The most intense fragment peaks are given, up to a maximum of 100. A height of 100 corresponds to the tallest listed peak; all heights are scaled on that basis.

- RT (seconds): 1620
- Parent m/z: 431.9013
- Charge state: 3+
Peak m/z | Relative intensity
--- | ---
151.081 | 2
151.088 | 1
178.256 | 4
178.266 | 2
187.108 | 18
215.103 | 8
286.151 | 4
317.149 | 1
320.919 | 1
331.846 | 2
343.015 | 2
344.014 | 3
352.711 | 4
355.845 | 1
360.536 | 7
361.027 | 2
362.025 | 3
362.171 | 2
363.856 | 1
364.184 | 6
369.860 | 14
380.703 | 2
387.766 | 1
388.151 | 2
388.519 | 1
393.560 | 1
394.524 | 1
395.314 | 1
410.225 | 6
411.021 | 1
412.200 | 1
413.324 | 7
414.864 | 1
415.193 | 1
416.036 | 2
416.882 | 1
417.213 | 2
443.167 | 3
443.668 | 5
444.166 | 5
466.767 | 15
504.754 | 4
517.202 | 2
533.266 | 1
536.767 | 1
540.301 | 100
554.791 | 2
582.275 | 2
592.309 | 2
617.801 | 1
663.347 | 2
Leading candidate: DVFLDSGRKTR
Probability correct: 90%
Lower-ranked matches: -
Bond coverage: 5 of 10; Protein: Nuclear mitotic apparatus protein 1 (NUMA1, Q14980); Residues: 1795-1805; Taxon: Homo sapiens; Residues the ladder does not order: S6-R11
Fragment assignments: y9^2+ (540.301), a2 (187.108), y8^2+ (466.767), b2 (215.103), y9^3+ (360.536), y7^2+ (410.225), y6^2+ (352.711), b3 (362.171), y10^3+ (393.560)

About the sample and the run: Sample: Homo sapiens. The sample: material: brain tumor tissue; clinical group: medulloblastoma; extract: HLA class I immunoprecipitation (W6/32). Protease: none. The peptide ions were fragmented by CID; the mass spectrometer was Orbitrap Fusion Lumos.